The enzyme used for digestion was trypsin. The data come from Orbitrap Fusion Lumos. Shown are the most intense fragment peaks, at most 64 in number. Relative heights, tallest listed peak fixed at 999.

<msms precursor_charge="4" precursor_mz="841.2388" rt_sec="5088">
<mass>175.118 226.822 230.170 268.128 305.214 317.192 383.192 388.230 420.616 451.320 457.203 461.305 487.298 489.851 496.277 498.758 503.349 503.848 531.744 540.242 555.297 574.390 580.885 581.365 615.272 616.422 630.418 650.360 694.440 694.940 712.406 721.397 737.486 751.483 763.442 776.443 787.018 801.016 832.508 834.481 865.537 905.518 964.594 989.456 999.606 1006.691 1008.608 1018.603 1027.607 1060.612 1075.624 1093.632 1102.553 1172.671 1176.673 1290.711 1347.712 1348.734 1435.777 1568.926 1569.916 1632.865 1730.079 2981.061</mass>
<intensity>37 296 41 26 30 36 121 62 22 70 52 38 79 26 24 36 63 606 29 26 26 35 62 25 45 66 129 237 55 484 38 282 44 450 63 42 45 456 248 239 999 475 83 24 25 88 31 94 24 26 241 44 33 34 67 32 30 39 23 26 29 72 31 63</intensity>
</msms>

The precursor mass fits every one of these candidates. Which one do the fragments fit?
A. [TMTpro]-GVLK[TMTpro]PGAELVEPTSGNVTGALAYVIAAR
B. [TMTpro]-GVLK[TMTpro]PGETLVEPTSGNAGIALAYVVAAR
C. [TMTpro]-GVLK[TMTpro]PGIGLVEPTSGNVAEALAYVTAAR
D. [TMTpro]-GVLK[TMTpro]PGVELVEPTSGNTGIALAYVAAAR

[TMTpro]-GVLK[TMTpro]PGVELVEPTSGNTGIALAYVAAAR, option D. Matching the b and y ions to the spectrum gives 8 for A, 7 for B, 8 for C and 27 for D.

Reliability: confident
Peak identities: [(175.118, "y1"), (305.214, "cleaved tag"), (317.192, "y3"), (383.192, "int. PGVE"), (388.230, "y4"), (457.203, "int. PTSGN"), (461.305, "b2"), (487.298, "y5"), (496.277, "int. PGVEL"), (503.848, "b4^2"), (574.390, "b3"), (580.885, "b6^2"), (630.418, "b7^2"), (650.360, "y6"), (694.940, "b8^2"), (721.397, "y7"), (751.483, "b9^2"), (801.016, "b10^2"), (834.481, "y8"), (865.537, "b11^2"), (905.518, "y9"), (964.594, "b13^2"), (1006.691, "b4"), (1018.603, "y10"), (1027.607, "b15-18^2"), (1075.624, "y11"), (1093.632, "b16^2"), (1172.671, "b18^2"), (1176.673, "y12"), (1290.711, "y13"), (1632.865, "y17"), (1730.079, "b11")]